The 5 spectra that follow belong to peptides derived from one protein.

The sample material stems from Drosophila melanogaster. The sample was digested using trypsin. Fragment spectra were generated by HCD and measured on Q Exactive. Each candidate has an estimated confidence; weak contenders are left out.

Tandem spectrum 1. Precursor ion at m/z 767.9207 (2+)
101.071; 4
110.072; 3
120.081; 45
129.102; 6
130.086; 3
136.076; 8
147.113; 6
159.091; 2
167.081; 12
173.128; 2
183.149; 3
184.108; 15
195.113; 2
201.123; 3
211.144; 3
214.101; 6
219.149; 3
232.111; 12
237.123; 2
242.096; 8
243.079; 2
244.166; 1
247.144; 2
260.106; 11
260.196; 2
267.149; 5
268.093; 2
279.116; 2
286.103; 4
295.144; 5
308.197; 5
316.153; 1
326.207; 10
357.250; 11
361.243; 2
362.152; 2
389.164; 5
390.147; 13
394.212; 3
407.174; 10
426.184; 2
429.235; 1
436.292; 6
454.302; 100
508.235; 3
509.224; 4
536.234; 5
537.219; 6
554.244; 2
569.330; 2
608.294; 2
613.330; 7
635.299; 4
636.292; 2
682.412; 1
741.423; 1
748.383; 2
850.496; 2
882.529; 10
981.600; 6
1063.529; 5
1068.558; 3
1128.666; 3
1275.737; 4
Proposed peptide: QMFFVLSLDPPIK - confident
Ions assigned: a1 at 101.071; F immonium at 120.081; y1-H2O at 129.102; y1-NH3 at 130.086; y1 at 147.113; internal LS-CO at 173.128; internal PI-CO at 183.149; internal PP at 195.113; internal LS at 201.123; internal PI at 211.144; internal FV-CO at 219.149; a2 at 232.111; b2-H2O at 242.096; b2-NH3 at 243.079; internal FV at 247.144; b2 at 260.106; y2 at 260.196; internal FF-CO at 267.149; internal MF at 279.116; internal FF at 295.144; internal PPI at 308.197; internal SLD at 316.153; y3 at 357.250; b3-H2O at 389.164; b3-NH3 at 390.147; internal FFV at 394.212; b3 at 407.174; internal MFF at 426.184; internal LSLD at 429.235; y4-H2O at 436.292; y4 at 454.302; b4-H2O at 536.234; b4-NH3 at 537.219; b4 at 554.244; y5 at 569.330; b5-H2O at 635.299; y6 at 682.412; b6-H2O at 748.383; y8 at 882.529; y9 at 981.600; b9-H2O at 1063.529; y10 at 1128.666; y11 at 1275.737

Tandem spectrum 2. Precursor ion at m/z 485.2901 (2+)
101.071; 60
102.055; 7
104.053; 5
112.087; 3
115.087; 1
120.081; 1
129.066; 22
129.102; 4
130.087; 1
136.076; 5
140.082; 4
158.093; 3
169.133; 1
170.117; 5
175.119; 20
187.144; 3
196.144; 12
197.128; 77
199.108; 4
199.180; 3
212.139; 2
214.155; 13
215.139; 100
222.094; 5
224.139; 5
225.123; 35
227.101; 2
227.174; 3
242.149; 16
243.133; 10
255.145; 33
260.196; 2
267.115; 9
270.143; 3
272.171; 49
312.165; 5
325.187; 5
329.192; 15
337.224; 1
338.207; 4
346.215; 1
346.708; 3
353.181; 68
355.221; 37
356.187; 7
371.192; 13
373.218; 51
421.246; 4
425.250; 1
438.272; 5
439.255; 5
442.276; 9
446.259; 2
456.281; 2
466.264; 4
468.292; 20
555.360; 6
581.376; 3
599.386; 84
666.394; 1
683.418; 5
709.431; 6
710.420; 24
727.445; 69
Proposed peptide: EIQILTPR - confident
Ions assigned: Q immonium at 101.071; a1 at 102.055; R-NH3 immonium at 112.087; y1-NH3 at 158.093; y1 at 175.119; internal TP at 199.108; internal IL-CO at 199.180; internal IQ-CO at 214.155; a2 at 215.139; b2-H2O at 225.123; internal IL at 227.174; internal IQ at 242.149; b2 at 243.133; y2-NH3 at 255.145; y2 at 272.171; b3-H2O at 353.181; y6-H2O(2+) at 355.221; b3 at 371.192; y3 at 373.218; internal QILT at 456.281; b4-H2O at 466.264; y4-H2O at 468.292; y5-H2O at 581.376; y5 at 599.386; y6-H2O at 709.431; y6-NH3 at 710.420; y6 at 727.445

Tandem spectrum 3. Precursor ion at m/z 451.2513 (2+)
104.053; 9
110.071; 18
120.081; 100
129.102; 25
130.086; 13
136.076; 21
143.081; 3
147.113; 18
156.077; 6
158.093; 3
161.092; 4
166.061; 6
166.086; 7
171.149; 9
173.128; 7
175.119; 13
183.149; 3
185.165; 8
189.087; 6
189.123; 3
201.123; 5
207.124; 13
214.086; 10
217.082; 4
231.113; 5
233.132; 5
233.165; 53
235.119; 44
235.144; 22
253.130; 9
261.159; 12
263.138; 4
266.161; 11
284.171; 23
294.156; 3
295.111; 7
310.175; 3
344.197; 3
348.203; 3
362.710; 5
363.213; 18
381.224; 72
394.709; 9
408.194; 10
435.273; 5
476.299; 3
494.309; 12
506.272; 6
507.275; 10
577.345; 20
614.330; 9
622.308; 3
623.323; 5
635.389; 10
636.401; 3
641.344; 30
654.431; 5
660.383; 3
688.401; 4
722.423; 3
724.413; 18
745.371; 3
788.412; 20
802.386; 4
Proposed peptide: LFM(+15.99)LPHK - confident
Ions assigned: M immonium at 104.053; H immonium at 110.071; F immonium at 120.081; y1-H2O at 129.102; y1-NH3 at 130.086; y1 at 147.113; internal PH-CO at 207.124; a2 at 233.165; internal PH at 235.119; b2 at 261.159; y2-H2O at 266.161; y2 at 284.171; internal FM(+15.99) at 295.111; b3-CH4SO at 344.197; internal LPH at 348.203; y6-CH4SO(2+) at 362.710; y3-H2O at 363.213; y3 at 381.224; y6(2+) at 394.709; b3 at 408.194; y4-H2O at 476.299; y4 at 494.309; y5-CH4SO at 577.345; y5 at 641.344; y6-CH4SO at 724.413; y6 at 788.412

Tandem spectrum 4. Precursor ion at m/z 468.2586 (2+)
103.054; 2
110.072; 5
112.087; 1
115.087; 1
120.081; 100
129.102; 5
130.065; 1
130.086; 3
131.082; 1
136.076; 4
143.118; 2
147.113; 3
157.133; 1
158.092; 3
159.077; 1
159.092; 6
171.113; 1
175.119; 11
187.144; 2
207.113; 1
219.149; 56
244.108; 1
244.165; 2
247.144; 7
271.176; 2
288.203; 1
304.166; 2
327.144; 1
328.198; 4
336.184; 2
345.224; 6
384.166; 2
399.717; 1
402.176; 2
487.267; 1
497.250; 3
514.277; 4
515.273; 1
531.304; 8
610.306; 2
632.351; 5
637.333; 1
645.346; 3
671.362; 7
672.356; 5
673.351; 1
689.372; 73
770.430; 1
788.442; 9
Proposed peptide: FVGTWGLR - confident
Ions assigned: R-NH3 immonium at 112.087; F immonium at 120.081; internal GT-CO at 131.082; internal GL-CO at 143.118; y1-NH3 at 158.092; internal GT at 159.077; W immonium at 159.092; internal GL at 171.113; y1 at 175.119; a2 at 219.149; internal WG at 244.108; b2 at 247.144; y2-NH3 at 271.176; y2 at 288.203; b3 at 304.166; y3-NH3 at 328.198; y6-H2O(2+) at 336.184; y3 at 345.224; internal GTWG at 402.176; y4-NH3 at 514.277; y4 at 531.304; y5 at 632.351; y6-H2O at 671.362; y6 at 689.372; y7-H2O at 770.430; y7 at 788.442

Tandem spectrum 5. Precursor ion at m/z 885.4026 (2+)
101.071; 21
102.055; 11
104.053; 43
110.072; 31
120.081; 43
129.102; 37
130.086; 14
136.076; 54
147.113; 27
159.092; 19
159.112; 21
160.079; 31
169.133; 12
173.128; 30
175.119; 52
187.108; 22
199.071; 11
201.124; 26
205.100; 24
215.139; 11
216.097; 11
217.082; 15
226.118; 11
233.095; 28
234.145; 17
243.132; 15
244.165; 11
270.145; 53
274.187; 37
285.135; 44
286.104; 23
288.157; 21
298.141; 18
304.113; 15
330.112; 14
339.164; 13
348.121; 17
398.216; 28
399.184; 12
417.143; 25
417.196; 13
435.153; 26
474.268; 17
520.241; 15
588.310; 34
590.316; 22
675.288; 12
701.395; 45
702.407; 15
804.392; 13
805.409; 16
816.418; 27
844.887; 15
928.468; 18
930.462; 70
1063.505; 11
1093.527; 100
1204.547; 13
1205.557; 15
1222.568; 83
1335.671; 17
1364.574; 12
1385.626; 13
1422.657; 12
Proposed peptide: MTDSLEYNDINAEVR - confident
Ions assigned: E immonium at 102.055; M immonium at 104.053; Y immonium at 136.076; internal SL-CO at 173.128; y1 at 175.119; internal TD-H2O at 199.071; internal SL at 201.124; a2 at 205.100; internal LE-CO at 215.139; internal TD at 217.082; b2 at 233.095; internal LE at 243.132; y2 at 274.187; internal TDS-H2O at 286.104; internal TDS at 304.113; b3-H2O at 330.112; b3 at 348.121; b4-H2O at 417.143; internal TDSL at 417.196; b4 at 435.153; y4 at 474.268; internal LEYN at 520.241; y5 at 588.310; y6 at 701.395; y7 at 816.418; y8 at 930.462; y9 at 1093.527; y10-H2O at 1204.547; y10-H2O 13C at 1205.557; y10 at 1222.568

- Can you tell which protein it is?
  FACT complex subunit Ssrp1 (Ssrp, Q05344).

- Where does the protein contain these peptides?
  MTDSLEYNDINAEVR (1-15), FVGTWGLR (56-63), EIQILTPR (204-211), LFMLPHK (242-248), QMFFVLSLDPPIK (252-264).

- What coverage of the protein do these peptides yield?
  Coverage 7% (51/723 residues).